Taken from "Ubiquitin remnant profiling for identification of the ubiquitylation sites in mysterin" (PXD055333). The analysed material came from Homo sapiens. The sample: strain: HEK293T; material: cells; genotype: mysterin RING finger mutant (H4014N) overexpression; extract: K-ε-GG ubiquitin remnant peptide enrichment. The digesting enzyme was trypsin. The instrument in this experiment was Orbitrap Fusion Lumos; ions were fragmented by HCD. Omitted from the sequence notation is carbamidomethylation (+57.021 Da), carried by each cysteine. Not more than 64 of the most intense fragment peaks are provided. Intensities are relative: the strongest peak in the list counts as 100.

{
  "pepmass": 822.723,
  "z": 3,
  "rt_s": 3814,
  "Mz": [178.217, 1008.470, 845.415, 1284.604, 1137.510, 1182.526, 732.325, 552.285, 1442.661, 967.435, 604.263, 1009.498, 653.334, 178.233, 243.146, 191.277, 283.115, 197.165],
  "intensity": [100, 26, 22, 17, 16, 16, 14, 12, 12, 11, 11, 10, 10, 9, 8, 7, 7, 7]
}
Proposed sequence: HSDLVTK(+114.04)EASFEYLQNEGER
Confidence: fairly confident, 90%
Could also be: n/a
Monoisotopic mass: 2465.1459 Da
Intensity explained: 44%
Bonds covered: 9 of 19
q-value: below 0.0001
Protein match: Acetyl-CoA carboxylase 1 (ACACA, Q13085)
Position in protein: 1429-1448
Species: Homo sapiens
Observed mass: 2465.147 Da
What each peak is: b5 at 552.285, y5 at 604.263, b6 at 653.334, y6 at 732.325, y7 at 845.415, y8 at 1008.470, y9 at 1137.510, y10 at 1284.604, y12 at 1442.661